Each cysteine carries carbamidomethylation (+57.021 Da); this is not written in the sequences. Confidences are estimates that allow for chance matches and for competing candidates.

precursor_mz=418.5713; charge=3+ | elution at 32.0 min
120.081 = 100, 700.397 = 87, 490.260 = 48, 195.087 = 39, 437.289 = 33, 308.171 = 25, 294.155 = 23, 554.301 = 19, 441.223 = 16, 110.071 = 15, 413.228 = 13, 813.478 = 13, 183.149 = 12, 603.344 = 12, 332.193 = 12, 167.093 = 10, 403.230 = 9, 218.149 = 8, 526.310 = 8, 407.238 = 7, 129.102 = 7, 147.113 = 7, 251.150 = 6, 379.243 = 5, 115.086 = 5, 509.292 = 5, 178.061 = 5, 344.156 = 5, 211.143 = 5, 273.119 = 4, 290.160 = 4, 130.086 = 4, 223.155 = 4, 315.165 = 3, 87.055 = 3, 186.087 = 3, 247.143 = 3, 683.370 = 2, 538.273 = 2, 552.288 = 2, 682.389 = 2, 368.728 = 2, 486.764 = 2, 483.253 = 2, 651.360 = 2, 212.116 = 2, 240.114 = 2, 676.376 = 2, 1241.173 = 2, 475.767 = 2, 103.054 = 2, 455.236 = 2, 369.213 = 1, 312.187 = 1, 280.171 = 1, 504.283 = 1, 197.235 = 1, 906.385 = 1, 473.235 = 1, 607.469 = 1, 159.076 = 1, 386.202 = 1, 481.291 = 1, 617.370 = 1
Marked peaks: 87.06 [immonium N] | 110.07 [immonium H] | 120.08 [immonium F] | 129.10 [y1-H2O] | 130.09 [y1-NH3] | 147.11 [y1] | 159.08 [internal-SA] | 167.09 [internal-GH-CO] | 183.15 [internal-LP-CO] | 186.09 [internal-AN] | 195.09 [internal-GH] | 211.14 [internal-LP] | 218.15 [y2] | 223.16 [internal-HL-CO] | 247.14 [b2] | 251.15 [internal-HL] | 273.12 [internal-SAN] | 294.16 [internal-VGH] | 308.17 [internal-GHL] | 315.17 [y3-NH3] | 332.19 [y3] | 344.16 [internal-SANA] | 369.21 [internal-PISA] | 386.20 [y4-NH3] | 403.23 [y4] | 407.24 [y8^2] | 413.23 [a4] | 441.22 [b4] | 473.24 [y5-NH3] | 475.77 [y9^2] | 483.25 [internal-PISAN] | 490.26 [y5] | 504.28 [y10^2] | 526.31 [a5] | 554.30 [b5] | 603.34 [y6] | 651.36 [b6] | 682.39 [y7-H2O] | 683.37 [y7-NH3] | 700.40 [y7] | 813.48 [y8]
Call: FVGHLPISANAK, almost certain, 99%
Calculated mass: 1252.6928 Da | Precursor mass error: -0.6 ppm | Share of listed intensity explained: 86% | Backbone bonds with an ion: 10 of 11 | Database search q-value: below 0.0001 | Species: Sordaria macrospora

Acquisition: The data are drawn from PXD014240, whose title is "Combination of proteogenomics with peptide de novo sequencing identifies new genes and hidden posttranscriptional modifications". Sampled organism(s): Sordaria macrospora. Sample conditions: strain: R19027 (wild type); genotype: wild type; genome: PRJNA391581; material: mycelium; time: 7 days; medium: BMM liquid medium; method: trypsin digestion, pH 8. Enzyme used for proteolysis: trypsin.